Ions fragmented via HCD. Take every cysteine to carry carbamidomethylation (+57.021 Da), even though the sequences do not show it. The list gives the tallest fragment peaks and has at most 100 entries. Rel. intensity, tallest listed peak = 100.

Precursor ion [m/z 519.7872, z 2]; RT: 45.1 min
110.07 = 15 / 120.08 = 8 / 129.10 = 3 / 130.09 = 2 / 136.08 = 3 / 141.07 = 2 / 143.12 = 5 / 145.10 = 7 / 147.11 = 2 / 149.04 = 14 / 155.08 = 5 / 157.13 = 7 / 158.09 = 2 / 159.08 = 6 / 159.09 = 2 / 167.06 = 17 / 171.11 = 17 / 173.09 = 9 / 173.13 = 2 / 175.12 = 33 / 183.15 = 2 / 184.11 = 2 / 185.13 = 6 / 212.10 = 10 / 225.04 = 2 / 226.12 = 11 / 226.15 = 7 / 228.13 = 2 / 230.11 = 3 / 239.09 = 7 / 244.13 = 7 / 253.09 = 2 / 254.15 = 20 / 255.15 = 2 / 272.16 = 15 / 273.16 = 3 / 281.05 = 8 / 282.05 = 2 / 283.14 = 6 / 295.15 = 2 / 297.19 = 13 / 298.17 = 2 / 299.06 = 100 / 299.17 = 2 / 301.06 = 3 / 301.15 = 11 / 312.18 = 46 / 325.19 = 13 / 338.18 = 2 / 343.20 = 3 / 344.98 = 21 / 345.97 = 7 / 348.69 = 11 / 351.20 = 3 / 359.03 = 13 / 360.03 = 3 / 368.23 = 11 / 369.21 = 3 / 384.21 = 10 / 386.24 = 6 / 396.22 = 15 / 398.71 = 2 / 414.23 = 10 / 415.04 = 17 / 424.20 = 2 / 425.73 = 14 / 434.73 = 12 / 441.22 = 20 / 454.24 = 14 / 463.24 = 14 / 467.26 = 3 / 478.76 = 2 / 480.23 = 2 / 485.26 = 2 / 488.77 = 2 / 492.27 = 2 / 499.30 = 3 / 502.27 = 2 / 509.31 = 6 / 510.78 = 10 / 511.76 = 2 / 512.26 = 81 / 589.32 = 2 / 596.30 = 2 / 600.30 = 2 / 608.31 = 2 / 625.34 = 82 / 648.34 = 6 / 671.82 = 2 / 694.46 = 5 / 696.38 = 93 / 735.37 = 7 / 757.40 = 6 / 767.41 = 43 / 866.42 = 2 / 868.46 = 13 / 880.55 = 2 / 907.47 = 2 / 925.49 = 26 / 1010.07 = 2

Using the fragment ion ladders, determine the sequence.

With a charge of 2+, the precursor at m/z 519.7872 amounts to 1037.560 Da as a neutral molecule.

Reading from the C-terminal end, the y series starts at water plus a proton (19.018):
y1 175.12: +156.10 = R
y2 312.18: +137.06 = H
y3 441.22: +129.04 = E
y4 512.26: +71.04 = A
y5 625.34: +113.08 = L/I
y6 696.38: +71.04 = A
y7 767.41: +71.03 = A
y8 868.46: +101.05 = T
y9 925.49: +57.03 = G
From the last y ion to the whole peptide (MH+): 113.08 = L/I

b ladder (N-terminus first), start = proton (1.007):
b2 171.11: +170.10 = maybe A + V, or G + L/I; order not shown
b3 272.16: +101.05 = T
b4 343.20: +71.04 = A
b5 414.23: +71.03 = A

The peptide matched here is LGTAALAEHR; its mass is calculated as 1037.562 Da. The masses do not tell L from I, so that choice is not read from the ladders.

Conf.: very high, 99%
Marked peaks:
696.38,y6
625.34,y5
512.26,y4
312.18,y2
767.41,y7
175.12,y1
925.49,y9
441.22,y3
254.15,b3-H2O
171.11,b2
396.22,b5-H2O
110.07,imm H
272.16,b3
454.24,y9-H2O++
425.73,y8-H2O++
463.24,y9++
868.46,y8
325.19,b4-H2O
434.73,y8++
348.69,y6++
301.15,internal-GTAA
226.12,internal-TAA-H2O
384.21,y7++
414.23,b5
212.10,internal-GTA-H2O
510.78,precursor-H2O++
173.09,internal-TA
145.10,internal-TA-CO
157.13,internal-AL-CO
244.13,internal-TAA
159.08,internal-GT
185.13,internal-AL
386.24,a5
509.31,b6-H2O
155.08,internal-TA-H2O
143.12,a2
230.11,internal-GTA
343.20,b4
907.47,y9-H2O
158.09,y1-NH3
295.15,y2-NH3
141.07,internal-GT-H2O
608.31,y5-NH3